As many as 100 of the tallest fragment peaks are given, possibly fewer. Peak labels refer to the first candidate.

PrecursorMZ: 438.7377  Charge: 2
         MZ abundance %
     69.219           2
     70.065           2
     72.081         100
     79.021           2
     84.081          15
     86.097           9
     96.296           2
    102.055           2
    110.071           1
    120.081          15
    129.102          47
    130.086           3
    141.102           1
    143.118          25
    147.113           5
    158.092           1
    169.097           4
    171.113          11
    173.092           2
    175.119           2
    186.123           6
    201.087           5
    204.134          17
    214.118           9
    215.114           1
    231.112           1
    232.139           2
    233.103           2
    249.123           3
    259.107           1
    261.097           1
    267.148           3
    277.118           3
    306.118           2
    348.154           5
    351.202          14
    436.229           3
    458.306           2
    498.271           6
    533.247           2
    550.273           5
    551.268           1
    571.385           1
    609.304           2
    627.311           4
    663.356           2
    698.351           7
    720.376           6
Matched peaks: y1 175.119, y2 232.139, y4 436.229, y5 550.273, y6 663.356, y7 720.376, b2 214.118, b5 498.271, y1-17 158.092, y2-17 215.114, y5-17 533.247, a1 129.102, a2 186.123, GI-28 internal 143.118, GI internal 171.113, imm V 72.081, imm L/I 86.097, imm F 120.081
What it could be:
  (cam)-VGINGFGR [moderate, 75%]
  other [very low, 25%]
Precursor neutral mass: 875.461 Da

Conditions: Species of origin: Escherichia coli. Cleaved with trypsin. The mass spectrometer used was Q Exactive, with HCD as the fragmentation method.